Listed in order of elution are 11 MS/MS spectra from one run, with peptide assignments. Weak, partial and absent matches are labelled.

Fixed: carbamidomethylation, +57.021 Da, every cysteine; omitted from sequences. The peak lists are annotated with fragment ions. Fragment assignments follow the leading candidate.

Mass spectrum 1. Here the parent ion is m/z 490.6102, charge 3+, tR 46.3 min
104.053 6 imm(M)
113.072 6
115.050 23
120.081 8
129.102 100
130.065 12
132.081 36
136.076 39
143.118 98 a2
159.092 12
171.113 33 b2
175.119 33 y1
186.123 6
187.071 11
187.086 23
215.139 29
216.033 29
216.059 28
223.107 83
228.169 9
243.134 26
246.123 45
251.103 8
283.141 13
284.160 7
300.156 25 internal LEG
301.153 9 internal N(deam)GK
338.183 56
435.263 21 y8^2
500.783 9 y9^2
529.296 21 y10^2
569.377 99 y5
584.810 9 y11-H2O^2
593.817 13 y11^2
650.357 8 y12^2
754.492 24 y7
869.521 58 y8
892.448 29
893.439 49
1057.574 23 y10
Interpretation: AVLEGMN(deam)GKPVVVR
How sure: 0.99
Alternatives: none
Chemical formula: C64H112N18O19S
Monoisotopic mass: 1468.8072 Da
Protein: Phosphoenolpyruvate-protein phosphotransferase (ptsI, P45595)
Protein's organism: Streptococcus mutans

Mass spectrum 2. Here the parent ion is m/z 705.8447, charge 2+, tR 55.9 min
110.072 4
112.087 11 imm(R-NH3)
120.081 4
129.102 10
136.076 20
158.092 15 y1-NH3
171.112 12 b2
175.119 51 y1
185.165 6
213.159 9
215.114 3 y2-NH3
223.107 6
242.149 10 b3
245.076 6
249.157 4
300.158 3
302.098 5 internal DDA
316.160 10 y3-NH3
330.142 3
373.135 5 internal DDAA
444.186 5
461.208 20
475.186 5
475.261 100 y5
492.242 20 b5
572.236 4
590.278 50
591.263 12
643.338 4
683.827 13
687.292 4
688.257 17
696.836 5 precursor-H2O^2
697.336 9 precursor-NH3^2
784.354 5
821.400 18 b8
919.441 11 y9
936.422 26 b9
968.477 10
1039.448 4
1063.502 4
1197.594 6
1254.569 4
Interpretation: VAALDLTDDAATGR and a sodium ion in place of a proton (+21.982 Da), position not fixed by the fragments
How sure: 0.30
Alternatives: none

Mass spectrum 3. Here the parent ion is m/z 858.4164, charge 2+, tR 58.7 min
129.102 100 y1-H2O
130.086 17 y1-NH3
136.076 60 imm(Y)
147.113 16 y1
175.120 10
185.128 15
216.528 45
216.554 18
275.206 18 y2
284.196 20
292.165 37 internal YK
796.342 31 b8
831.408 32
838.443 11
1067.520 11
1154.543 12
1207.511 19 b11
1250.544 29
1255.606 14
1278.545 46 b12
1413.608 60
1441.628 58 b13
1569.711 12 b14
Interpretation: SSTGLNVDFTYAYKK and a sodium ion in place of a proton (+21.982 Da), position not fixed by the fragments
How sure: 0.40
Alternatives: KLM(ox)HTETYEEYKK (0.20)
Different peptides fit this precursor.

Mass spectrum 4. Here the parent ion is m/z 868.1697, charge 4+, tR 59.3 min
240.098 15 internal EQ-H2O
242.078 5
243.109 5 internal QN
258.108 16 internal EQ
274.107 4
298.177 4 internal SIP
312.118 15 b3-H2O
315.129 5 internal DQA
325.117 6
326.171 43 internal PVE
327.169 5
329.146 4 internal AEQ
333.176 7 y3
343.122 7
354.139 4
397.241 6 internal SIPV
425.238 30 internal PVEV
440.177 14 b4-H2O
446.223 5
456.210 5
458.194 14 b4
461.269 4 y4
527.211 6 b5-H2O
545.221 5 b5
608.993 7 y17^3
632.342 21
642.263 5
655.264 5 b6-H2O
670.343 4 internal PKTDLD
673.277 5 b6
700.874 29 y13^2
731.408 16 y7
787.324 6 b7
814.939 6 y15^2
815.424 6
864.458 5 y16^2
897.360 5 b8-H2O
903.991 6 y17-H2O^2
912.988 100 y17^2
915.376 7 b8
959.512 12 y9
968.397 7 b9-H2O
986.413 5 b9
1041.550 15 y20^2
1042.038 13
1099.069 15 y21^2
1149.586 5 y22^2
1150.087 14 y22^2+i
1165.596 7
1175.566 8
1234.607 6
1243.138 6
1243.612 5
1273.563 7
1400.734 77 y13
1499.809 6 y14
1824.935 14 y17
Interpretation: EAEQSQNQAGETN(deam)GSIPVEVPKTDLDQAAKDAK
How sure: 0.90
Alternatives: none
Chemical formula: C143H233N41O59
Monoisotopic mass: 3468.6492 Da
Protein: Cell surface antigen I/II (spaP, P23504)
Protein's organism: Streptococcus mutans

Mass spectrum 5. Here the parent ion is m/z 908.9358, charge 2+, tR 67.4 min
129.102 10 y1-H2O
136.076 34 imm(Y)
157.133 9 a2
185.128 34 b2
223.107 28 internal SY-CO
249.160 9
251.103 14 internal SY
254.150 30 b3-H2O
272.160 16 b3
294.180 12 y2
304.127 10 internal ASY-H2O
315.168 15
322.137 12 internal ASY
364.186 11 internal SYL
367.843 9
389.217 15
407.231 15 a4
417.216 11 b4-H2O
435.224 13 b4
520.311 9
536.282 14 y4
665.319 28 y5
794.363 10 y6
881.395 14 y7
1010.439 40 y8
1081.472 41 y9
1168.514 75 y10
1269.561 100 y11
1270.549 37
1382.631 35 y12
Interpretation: LASYLTSAESQ(deam)ENQFK
How sure: 0.98
Alternatives: none
Chemical formula: C79H121N19O30
Monoisotopic mass: 1815.8527 Da
Protein: Maltose/maltodextrin ABC transporter, sugar-binding protein MalX (malX, Q8DT28)
Protein's organism: Streptococcus mutans

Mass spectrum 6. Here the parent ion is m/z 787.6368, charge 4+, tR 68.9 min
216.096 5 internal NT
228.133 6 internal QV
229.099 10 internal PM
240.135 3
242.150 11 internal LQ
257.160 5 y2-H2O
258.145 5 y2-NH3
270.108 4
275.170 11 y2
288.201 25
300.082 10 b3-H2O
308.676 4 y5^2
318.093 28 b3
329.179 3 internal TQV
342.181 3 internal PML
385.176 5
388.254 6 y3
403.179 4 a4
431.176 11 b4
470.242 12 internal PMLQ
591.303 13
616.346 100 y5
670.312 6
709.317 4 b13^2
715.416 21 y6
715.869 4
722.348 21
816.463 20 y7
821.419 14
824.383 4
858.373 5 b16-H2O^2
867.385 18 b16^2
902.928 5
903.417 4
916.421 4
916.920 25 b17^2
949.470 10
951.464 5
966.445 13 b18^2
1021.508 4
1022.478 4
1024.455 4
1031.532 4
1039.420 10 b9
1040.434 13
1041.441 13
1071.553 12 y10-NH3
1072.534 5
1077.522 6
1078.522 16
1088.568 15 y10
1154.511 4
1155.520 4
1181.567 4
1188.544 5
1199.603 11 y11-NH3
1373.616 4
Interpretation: DSDIKSYN(deam)DIAGHSTQVVQGNTTVPMLQK
How sure: 0.85
Alternatives: none
Chemical formula: C133H215N37O49S
Monoisotopic mass: 3146.5190 Da
Protein: Amino acid ABC transporter substrate-binding protein (IGS65_008915, A0AAX1K2E1)
Protein's organism: Streptococcus mutans

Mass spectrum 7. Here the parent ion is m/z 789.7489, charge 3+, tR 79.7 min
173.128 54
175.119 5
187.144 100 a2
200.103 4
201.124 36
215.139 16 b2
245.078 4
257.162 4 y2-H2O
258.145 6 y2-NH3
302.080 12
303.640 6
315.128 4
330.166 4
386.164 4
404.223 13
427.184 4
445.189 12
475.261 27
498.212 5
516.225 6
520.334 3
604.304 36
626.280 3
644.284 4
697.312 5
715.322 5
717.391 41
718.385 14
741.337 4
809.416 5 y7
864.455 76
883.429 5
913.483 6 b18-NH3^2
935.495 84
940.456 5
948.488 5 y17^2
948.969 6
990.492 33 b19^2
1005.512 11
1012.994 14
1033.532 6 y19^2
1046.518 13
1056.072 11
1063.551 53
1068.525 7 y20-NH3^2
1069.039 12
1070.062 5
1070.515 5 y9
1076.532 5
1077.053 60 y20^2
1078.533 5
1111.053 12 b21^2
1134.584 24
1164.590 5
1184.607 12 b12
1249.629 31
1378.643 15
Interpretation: TISGLVRPSSGEINFLGNDIQK with a sodium ion in place of a proton (+21.982 Da); the site is not settled
How sure: 0.40
Alternatives: none

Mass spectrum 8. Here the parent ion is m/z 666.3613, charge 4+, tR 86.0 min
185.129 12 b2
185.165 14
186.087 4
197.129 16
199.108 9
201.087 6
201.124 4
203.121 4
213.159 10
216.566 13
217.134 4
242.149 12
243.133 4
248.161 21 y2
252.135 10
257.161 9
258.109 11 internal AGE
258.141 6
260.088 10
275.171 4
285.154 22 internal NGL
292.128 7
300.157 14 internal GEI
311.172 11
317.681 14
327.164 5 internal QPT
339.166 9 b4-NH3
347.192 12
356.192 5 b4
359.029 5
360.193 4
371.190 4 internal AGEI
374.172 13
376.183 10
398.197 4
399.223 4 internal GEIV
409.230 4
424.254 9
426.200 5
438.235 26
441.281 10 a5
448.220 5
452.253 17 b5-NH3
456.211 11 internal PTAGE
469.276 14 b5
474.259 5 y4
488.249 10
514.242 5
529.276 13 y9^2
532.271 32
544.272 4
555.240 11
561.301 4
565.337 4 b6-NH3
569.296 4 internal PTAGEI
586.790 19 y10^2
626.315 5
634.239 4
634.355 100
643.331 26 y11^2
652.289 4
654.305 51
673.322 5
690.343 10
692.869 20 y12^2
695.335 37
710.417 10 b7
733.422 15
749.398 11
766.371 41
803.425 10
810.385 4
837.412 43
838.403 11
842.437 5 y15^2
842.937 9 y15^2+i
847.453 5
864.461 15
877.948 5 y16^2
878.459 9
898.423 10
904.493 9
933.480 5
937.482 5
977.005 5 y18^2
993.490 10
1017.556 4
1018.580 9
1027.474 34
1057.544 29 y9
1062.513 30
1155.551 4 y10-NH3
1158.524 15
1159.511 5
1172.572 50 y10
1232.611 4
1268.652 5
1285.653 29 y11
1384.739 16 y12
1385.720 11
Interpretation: LANGLLQPTAGEIVIN(deam)GLRPCPETK
How sure: 0.99
Alternatives: none
Chemical formula: C116H196N32O37S
Monoisotopic mass: 2661.4160 Da
Protein: ABC transporter ATP-binding protein (IGS65_002335, A0AAX1K3Q0)
Protein's organism: Streptococcus mutans

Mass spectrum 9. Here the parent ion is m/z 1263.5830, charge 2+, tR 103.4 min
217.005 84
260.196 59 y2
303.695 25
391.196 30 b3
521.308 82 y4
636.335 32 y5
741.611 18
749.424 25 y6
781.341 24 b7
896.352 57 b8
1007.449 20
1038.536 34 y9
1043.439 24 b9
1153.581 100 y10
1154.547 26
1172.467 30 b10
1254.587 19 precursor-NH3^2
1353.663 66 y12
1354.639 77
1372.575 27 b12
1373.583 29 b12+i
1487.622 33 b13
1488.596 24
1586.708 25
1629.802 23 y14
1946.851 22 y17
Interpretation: KFDTSSDDFESIDTSTLDNFIK at M+1
How sure: 0.99
Alternatives: none
Chemical formula: C110H165N25O43
Monoisotopic mass: 2524.1493 Da
Protein: Mid-cell-anchored protein Z (mapZ, A0AAX1JZV0)
Protein's organism: Streptococcus mutans

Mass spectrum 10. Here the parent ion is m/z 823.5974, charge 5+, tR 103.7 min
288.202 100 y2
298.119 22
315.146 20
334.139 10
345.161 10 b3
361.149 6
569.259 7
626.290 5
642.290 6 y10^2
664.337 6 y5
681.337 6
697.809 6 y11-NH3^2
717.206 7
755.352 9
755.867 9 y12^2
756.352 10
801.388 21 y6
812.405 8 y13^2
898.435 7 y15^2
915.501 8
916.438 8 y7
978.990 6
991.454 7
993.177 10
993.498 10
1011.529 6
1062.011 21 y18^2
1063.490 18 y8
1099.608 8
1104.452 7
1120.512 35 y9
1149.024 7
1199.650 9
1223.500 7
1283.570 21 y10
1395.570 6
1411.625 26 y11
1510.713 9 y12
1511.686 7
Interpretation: VMNFANDSKVDAN(deam)GKLIGDPTETALVQYGFDHNFDIR at M+1
How sure: 0.65
Alternatives: VMNFAN(deam)DSKVDANGKLIGDPTETALVQYGFDHNFDIR at M+1 (0.15)

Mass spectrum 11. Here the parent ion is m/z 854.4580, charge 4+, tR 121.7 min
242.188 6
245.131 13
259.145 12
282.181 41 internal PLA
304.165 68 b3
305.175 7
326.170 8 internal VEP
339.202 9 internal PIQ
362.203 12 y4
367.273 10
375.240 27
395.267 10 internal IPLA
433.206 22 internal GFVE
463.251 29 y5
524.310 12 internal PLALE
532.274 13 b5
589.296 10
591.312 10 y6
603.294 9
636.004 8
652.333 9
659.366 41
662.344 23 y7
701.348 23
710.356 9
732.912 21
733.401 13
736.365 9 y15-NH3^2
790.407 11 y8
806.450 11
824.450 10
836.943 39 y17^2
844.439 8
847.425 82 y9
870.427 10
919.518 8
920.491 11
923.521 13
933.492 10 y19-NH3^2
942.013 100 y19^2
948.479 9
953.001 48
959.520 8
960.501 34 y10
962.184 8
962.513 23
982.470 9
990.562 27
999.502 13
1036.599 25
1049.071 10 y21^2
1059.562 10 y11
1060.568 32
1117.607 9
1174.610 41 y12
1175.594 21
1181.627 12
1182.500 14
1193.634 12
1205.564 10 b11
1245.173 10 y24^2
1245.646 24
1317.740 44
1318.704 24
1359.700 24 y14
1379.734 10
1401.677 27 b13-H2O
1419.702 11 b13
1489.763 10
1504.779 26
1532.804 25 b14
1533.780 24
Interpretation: VGFVEPSPIQELTIPLALEGKDVIGQAQTGTGK + a sodium ion in place of a proton (+21.982 Da) (site open)
How sure: 0.90
Alternatives: none

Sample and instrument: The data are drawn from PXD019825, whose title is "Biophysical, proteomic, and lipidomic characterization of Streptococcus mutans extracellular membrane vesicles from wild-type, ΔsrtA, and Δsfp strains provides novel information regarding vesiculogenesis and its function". The sample is from Streptococcus mutans serotype C. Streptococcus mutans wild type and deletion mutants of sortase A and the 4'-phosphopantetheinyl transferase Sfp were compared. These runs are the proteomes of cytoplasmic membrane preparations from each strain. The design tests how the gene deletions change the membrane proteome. Sample conditions: material: cytoplasmic membrane; medium: Terleckyj defined medium; genotype: srtA deletion. Digested with trypsin. The instrument in this experiment was Q Exactive HF.